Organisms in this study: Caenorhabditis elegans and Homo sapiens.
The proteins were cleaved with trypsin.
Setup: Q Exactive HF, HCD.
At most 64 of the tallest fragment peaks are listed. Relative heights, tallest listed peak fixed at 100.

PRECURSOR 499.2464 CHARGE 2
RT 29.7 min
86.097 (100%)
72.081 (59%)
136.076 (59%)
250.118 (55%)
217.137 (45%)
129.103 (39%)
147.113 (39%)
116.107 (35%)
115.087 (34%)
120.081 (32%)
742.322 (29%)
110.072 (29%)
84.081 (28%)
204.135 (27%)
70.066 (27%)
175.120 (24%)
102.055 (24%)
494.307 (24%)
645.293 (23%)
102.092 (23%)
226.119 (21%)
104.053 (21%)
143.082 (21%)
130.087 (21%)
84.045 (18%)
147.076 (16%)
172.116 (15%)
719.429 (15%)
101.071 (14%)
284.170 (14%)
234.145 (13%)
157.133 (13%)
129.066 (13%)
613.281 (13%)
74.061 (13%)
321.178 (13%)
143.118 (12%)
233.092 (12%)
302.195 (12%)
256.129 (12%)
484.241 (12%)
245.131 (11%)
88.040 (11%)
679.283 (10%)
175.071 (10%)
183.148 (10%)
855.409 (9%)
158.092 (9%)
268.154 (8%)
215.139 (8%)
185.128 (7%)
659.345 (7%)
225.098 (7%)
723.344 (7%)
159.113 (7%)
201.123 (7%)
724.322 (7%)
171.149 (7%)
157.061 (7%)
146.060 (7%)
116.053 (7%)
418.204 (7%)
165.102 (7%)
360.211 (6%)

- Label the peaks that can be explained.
  Imm-E-H2O at 84.045; Imm-K-NH3 at 84.081; Imm-L/I at 86.097; Imm-E at 102.055; a2 at 115.087; y1-H2O at 129.103; y1-NH3 at 130.087; Imm-Y at 136.076; b2 at 143.082; y1 at 147.113; y2 at 234.145; y3 at 321.178; y4 at 484.241; y5 at 613.281; y6-H2O at 724.322; y6 at 742.322; y7 at 855.409

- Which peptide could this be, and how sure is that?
  - AAIEEYSSK: 0.99

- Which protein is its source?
  T-complex protein 11-like protein 1 (CELE_M05D6.2, G5ECL1, Caenorhabditis elegans), residues 230 to 238.

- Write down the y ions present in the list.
  y1, y2, y3, y4, y5, y6 and y7.

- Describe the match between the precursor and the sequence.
  Calc. m/z 499.2455, error +1.9 ppm.